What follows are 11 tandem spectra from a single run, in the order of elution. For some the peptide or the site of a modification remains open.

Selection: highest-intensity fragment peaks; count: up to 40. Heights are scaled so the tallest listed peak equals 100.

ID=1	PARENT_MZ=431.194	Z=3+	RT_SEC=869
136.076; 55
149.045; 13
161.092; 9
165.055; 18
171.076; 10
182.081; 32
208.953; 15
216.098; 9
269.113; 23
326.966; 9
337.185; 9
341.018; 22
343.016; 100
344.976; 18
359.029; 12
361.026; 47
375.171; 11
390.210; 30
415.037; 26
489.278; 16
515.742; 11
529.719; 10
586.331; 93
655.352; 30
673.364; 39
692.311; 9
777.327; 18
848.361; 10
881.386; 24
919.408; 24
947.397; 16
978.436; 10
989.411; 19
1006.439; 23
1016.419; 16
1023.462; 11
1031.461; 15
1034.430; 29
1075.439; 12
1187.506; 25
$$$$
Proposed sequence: NEQESRHAASY [probable]
Elemental formula: C52H78N18O21
Peak assignments: 136.076 [imm. Y]; 182.081 [y1]; 216.098 [a2]; 269.113 [y2]; 515.742 [y9-H2O++]; 881.386 [b7]; 1006.439 [b9-NH3]; 1023.462 [b9]; 1031.461 [y9-NH3]

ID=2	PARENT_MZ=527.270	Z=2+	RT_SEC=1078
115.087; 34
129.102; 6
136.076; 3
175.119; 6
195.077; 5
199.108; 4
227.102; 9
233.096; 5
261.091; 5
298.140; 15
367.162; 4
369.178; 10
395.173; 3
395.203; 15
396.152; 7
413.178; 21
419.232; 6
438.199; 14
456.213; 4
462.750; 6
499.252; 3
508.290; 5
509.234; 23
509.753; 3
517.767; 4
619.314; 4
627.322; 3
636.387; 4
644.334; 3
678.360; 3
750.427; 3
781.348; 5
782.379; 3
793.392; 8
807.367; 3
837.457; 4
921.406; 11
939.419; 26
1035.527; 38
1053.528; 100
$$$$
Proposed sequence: ESSNKIYGR [probable]
Elemental formula: C44H72N14O16
Peak assignments: 136.076 [imm. Y]; 175.119 [y1]; 395.203 [y3]; 419.232 [y7++]; 462.750 [y8++]; 508.290 [y4]; 636.387 [y5]; 750.427 [y6]; 837.457 [y7]; 1053.528 [precursor]

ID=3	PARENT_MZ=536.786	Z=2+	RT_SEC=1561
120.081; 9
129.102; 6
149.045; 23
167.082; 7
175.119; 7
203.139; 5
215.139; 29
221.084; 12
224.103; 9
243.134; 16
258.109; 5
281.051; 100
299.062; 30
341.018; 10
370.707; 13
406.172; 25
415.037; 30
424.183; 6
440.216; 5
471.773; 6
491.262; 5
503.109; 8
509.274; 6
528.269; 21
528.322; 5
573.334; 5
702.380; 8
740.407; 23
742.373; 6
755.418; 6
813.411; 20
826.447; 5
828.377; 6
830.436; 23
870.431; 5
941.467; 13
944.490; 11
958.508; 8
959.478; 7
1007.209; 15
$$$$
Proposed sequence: IEQEKNQAL [confident]
Elemental formula: C45H77N13O17
Peak assignments: 203.139 [y2]; 215.139 [a2]; 243.134 [b2]; 528.269 [precursor-NH3++]; 573.334 [y5]; 702.380 [y6]; 742.373 [b6]; 813.411 [y7-NH3]; 830.436 [y7]; 870.431 [b7]; 941.467 [b8]; 959.478 [y8]

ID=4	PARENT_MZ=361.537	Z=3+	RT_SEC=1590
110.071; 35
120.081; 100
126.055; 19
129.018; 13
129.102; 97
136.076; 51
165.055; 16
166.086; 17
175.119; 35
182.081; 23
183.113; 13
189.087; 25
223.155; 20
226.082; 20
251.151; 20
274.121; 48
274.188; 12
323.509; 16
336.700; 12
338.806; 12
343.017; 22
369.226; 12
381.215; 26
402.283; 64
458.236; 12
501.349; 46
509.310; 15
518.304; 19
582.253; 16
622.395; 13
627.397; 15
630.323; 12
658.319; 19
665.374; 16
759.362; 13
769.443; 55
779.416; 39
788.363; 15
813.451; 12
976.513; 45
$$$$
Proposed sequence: EHVTDVVKR [likely]
Peak assignments: 110.071 [imm. H]; 175.119 [y1]; 402.283 [y3]; 501.349 [y4]; 582.253 [b5]

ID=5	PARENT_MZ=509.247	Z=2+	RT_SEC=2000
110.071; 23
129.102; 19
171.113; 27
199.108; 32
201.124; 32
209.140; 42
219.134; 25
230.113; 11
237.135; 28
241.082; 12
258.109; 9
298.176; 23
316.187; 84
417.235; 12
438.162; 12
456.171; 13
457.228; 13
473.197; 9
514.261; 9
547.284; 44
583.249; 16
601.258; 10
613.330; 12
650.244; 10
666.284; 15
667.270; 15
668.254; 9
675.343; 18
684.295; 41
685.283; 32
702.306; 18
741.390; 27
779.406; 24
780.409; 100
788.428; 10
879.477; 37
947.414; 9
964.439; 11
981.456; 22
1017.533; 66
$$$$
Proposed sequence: QENTQTPTV [confident]
Elemental formula: C41H68N12O18
Peak assignments: 201.124 [y2-H2O]; 219.134 [y2]; 230.113 [a2]; 241.082 [b2-NH3]; 258.109 [b2]; 298.176 [y3-H2O]; 316.187 [y3]; 417.235 [y4]; 456.171 [b4-NH3]; 473.197 [b4]; 583.249 [b5-H2O]; 601.258 [b5]; 684.295 [b6-H2O]; 685.283 [b6-NH3]; 702.306 [b6]

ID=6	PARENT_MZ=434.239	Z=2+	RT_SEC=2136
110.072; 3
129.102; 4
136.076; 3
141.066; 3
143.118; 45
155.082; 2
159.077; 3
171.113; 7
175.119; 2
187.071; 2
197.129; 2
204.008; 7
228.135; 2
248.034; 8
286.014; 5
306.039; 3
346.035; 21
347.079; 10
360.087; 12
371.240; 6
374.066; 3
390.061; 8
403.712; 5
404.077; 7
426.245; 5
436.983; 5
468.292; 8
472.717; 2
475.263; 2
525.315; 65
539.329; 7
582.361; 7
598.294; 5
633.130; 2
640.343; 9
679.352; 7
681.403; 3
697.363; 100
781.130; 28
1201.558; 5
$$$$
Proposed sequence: AVGDGPPRV [confident]
Elemental formula: C37H62N12O12
Peak assignments: 143.118 [a2]; 155.082 [int(GP)]; 171.113 [b2]; 228.135 [b3]; 371.240 [y3]; 468.292 [y4]; 525.315 [y5]; 640.343 [y6]; 679.352 [y7-H2O]; 697.363 [y7]

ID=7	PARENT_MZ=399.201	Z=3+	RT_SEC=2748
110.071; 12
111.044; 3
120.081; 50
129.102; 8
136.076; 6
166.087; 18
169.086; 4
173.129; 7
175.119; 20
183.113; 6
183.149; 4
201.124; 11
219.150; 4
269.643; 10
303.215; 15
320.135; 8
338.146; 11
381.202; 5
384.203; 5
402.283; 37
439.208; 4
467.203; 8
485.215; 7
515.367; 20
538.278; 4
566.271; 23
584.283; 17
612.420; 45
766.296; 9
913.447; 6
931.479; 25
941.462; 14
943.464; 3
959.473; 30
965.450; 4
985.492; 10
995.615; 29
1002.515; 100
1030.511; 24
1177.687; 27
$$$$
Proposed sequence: REIMREGSAF [possible]
Peak assignments: 120.081 [imm. F]; 166.087 [y1]; 931.479 [a8]; 941.462 [b8-H2O]; 959.473 [b8]; 1002.515 [a9]; 1030.511 [b9]
Apparently also in the isolation window: EAHFVPLVKR (3+, m/z 399.24): 175.119 [y1]; 303.215 [y2]; 338.146 [b3]; 402.283 [y3]; 485.215 [b4]; 515.367 [y4]; 584.283 [b5]; 612.420 [y5]; 995.615 [y8]

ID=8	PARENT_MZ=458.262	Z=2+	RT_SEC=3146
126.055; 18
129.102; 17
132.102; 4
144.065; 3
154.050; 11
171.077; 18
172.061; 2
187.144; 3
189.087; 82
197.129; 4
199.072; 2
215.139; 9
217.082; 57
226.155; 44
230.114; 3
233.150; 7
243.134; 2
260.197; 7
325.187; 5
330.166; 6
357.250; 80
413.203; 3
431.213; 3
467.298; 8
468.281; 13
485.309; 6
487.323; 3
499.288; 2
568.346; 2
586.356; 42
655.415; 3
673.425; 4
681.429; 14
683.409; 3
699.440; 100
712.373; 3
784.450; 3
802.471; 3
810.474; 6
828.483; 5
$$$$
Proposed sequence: SELTQPKL [confident]
Elemental formula: C40H70N10O14
Peak assignments: 132.102 [y1]; 187.144 [int(LT-CO)]; 189.087 [a2]; 197.129 [int(LT-H2O)]; 199.072 [b2-H2O]; 215.139 [int(LT)]; 217.082 [b2]; 226.155 [int(PK)]; 230.114 [int(TQ)]; 243.134 [int(EL)]; 260.197 [y2]; 330.166 [b3]; 357.250 [y3]; 413.203 [b4-H2O]; 431.213 [b4]; 467.298 [y4-H2O]; 468.281 [y4-NH3]; 485.309 [y4]; 568.346 [y5-H2O]; 586.356 [y5]; 681.429 [y6-H2O]; 699.440 [y6]; 810.474 [y7-H2O]; 828.483 [y7]

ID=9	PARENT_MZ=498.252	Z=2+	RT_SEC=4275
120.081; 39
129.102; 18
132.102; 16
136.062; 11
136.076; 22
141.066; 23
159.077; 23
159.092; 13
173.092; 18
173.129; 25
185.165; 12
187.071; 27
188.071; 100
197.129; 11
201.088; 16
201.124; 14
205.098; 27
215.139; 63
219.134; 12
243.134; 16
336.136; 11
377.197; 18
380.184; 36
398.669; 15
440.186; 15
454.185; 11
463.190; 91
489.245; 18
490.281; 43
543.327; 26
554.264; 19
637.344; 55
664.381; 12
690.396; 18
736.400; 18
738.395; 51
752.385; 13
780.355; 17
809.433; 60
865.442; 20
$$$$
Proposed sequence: GEATFIARM [confident]
Elemental formula: C43H70N12O13S
Peak assignments: 120.081 [imm. F]; 159.077 [a2]; 187.071 [b2]; 377.197 [y3]; 489.245 [precursor-H2O++]; 490.281 [y4]; 637.344 [y5]; 738.395 [y6]; 809.433 [y7]

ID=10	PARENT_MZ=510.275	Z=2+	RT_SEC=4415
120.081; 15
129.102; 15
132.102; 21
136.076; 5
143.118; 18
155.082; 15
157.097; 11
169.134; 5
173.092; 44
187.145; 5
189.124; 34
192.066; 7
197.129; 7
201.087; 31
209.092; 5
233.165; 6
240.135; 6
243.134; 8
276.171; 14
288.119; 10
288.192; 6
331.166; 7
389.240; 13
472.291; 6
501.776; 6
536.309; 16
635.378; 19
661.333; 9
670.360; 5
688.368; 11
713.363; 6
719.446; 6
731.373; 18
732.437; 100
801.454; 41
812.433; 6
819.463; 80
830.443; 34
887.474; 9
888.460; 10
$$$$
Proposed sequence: AESPVFKEL [confident]
Elemental formula: C47H74N10O15
Peak assignments: 120.081 [imm. F]; 132.102 [y1]; 169.134 [int(PV-CO)]; 173.092 [a2]; 197.129 [int(PV)]; 201.087 [b2]; 243.134 [y2-H2O]; 276.171 [int(FK)]; 288.119 [b3]; 389.240 [y3]; 472.291 [int(PVFK)]; 536.309 [y4]; 635.378 [y5]; 732.437 [y6]; 801.454 [y7-H2O]; 819.463 [y7]

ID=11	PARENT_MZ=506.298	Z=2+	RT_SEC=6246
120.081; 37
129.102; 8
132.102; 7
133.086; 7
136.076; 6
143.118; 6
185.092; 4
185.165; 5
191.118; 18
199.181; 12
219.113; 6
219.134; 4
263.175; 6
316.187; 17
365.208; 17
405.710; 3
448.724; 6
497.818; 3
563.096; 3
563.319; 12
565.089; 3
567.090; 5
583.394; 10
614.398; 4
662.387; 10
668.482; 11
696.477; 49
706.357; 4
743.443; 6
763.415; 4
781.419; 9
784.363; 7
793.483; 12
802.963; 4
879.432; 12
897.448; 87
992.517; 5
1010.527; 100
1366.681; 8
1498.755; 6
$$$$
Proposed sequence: FASSFKIVL [probable]
Elemental formula: C50H78N10O12
Peak assignments: 120.081 [imm. F]; 132.102 [y1]; 191.118 [a2]; 219.113 [b2]; 763.415 [b7-H2O]; 781.419 [b7]; 793.483 [y7]

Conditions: In terms of species, the sample is from Homo sapiens. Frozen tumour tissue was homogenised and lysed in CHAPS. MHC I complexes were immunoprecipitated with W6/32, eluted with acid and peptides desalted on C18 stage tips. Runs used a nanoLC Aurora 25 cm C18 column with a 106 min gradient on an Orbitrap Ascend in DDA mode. Conditions of this sample: material: primary tumor tissue (colon); clinical group: colorectal adenocarcinoma; extract: HLA class I peptides (W6/32 immunoprecipitation). These are peptides measured without any protease digest. Mass spectrometer: Orbitrap Ascend.